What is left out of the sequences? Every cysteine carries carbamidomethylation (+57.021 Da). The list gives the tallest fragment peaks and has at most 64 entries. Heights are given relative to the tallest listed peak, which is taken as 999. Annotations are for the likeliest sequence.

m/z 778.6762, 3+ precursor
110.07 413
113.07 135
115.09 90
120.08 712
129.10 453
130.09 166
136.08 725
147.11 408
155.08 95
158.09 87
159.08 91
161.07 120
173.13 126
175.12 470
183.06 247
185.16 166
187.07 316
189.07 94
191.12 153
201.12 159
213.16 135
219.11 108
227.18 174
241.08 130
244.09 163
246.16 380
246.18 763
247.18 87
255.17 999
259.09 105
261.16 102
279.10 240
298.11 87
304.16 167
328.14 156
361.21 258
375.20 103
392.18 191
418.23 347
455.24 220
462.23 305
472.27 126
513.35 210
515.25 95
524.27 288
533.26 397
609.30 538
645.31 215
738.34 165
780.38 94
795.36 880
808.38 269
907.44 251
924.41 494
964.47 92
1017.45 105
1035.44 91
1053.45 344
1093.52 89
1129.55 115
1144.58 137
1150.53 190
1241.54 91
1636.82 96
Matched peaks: 175.12 is y1 | 246.16 is y2 | 375.20 is y3 | 462.23 is y4 | 609.30 is y5 | 738.34 is y6 | 795.36 is y7 | 924.41 is y8 | 1053.45 is y9 | 219.11 is b2 | 455.24 is b4 | 645.31 is b5 | 808.38 is b6 | 907.44 is b7 | 964.47 is b8 | 1093.52 is b9 | 1150.53 is b10 | 158.09 is y1-NH3 | 1035.44 is y9-H2O | 191.12 is a2 | 780.38 is a6 | 159.08 is internal GE-CO | 161.07 is internal GM-CO | 187.07 is internal GE | 189.07 is internal GM | 241.08 is internal EE-H2O | 244.09 is internal GEG | 259.09 is internal EE | 110.07 is immonium H | 120.08 is immonium F | 136.08 is immonium Y
Possible peptides:
- AFVHW[Trp->Kynurenin]YVGEGMEEGEFSEAR, 0.90
Elemental formula: C104H144N26O34S
Calculated monoisotopic mass: 2333.0059 Da
Error: +0.4 ppm
Intensity explained: 53%
Bond coverage: 17 of 19
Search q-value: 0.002
Stretches of unproven order: A1-F2, V3-H4

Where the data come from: The study covers Spodoptera frugiperda and Trichoplusia ni. Proteolytic enzyme: trypsin. The peak lists were processed by MaxQuant, which moves fragments of known charge to their 1+ m/z.